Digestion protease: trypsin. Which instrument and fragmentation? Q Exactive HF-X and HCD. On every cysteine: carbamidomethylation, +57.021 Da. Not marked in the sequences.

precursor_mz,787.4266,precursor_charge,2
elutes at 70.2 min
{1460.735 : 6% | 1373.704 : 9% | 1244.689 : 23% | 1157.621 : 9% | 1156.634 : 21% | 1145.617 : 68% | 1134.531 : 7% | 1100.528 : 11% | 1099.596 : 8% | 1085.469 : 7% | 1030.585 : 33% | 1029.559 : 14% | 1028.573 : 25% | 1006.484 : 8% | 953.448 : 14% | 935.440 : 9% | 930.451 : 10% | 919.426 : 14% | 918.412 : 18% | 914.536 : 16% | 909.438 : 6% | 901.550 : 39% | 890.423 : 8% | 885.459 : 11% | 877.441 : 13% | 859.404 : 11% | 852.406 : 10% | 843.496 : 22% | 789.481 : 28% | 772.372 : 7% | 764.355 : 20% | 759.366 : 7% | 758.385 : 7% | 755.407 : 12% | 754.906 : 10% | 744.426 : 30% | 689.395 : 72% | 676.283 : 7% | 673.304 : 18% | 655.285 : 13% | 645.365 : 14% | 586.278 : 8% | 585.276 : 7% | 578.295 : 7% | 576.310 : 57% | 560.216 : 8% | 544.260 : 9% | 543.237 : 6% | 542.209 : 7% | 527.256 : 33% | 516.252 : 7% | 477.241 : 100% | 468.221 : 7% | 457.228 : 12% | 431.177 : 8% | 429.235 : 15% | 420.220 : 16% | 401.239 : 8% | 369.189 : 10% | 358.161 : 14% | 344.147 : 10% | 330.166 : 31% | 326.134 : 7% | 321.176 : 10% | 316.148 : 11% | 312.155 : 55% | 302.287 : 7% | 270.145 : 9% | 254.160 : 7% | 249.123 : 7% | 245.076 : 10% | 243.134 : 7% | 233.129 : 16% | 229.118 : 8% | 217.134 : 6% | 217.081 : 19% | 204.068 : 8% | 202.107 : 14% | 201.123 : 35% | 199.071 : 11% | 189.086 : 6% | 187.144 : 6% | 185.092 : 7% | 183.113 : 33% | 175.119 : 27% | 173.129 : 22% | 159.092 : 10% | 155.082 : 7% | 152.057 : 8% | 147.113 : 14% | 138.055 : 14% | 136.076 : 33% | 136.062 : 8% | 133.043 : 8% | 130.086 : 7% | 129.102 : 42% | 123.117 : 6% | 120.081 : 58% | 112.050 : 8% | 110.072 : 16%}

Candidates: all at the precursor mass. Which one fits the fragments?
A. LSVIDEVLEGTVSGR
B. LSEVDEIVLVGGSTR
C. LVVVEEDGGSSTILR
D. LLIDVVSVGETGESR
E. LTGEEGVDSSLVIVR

The answer is LSEVDEIVLVGGSTR, option B. Number of matched b and y ions: 5 for A, 15 for B, 2 for C, 2 for D and 2 for E.

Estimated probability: 0.99
Ion assignments:
a2	173.129
y1	175.119
b2-H2O	183.113
internal-ST	189.086
internal-SE-H2O	199.071
b2	201.123
internal-SE	217.081
internal-EV	229.118
internal-EI	243.134
internal-DE	245.076
b3-H2O	312.155
internal-SEV	316.148
internal-EVD-H2O	326.134
b3	330.166
internal-EVD	344.147
internal-DEI	358.161
a4	401.239
y4	420.220
b4	429.235
internal-SEVD	431.177
internal-VDEI	457.228
y5	477.241
b5	544.260
y6	576.310
b6	673.304
y7	689.395
b8	885.459
y9	901.550
y10	1030.585
y11	1145.617
y12	1244.689
Apparently also in the isolation window: RPGTDPPMTFQQELGEWASSK (3+), giving y1 147.113, b2 254.160, y3 321.176, b5 527.256, y5 578.295, y7 764.355, b8 852.406, y8 877.441, b9 953.448, y9 1006.484